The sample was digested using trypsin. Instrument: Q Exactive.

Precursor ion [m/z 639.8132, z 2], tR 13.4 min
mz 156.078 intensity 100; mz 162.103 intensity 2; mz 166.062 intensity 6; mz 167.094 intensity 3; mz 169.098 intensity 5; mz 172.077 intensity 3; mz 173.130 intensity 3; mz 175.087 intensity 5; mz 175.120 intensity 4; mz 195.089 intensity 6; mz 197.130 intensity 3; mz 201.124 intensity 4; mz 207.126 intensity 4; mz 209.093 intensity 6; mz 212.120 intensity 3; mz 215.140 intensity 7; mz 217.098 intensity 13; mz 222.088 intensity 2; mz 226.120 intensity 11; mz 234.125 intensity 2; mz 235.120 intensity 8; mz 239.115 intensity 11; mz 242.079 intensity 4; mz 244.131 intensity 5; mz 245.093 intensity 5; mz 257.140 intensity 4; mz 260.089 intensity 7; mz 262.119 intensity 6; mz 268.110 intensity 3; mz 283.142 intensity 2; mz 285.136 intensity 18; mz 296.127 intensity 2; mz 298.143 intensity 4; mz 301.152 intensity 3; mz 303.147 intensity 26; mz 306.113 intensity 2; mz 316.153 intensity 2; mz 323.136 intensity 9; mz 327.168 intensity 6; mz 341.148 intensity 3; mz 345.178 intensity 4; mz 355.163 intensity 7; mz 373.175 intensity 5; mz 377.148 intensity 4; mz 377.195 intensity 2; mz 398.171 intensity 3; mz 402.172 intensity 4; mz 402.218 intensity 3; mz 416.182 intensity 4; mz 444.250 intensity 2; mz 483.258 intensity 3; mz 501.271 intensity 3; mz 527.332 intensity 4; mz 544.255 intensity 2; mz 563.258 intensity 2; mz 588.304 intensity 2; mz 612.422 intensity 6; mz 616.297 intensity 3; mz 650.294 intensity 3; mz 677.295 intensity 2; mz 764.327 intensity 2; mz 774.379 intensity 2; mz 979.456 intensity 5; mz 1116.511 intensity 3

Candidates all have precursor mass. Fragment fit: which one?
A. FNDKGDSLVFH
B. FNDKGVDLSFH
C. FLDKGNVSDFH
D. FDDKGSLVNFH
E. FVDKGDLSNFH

The answer is FNDKGDSLVFH, option A. Matched b and y ions per candidate: 8 for A, 5 for B, 2 for C, 2 for D and 2 for E.

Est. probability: 99%
Annotation:
- 156.078: y1
- 234.125: a2
- 242.079: GDS-H2O internal
- 245.093: b2-NH3
- 260.089: GDS internal
- 262.119: b2
- 285.136: y2-H2O
- 298.143: DSL-H2O internal
- 301.152: DKG internal
- 303.147: y2
- 316.153: DSL internal
- 373.175: GDSL internal
- 377.148: b3
- 402.218: y3
- 416.182: DKGD internal
- 544.255: b5-H2O
- 677.295: b6
- 764.327: b7
- 774.379: y7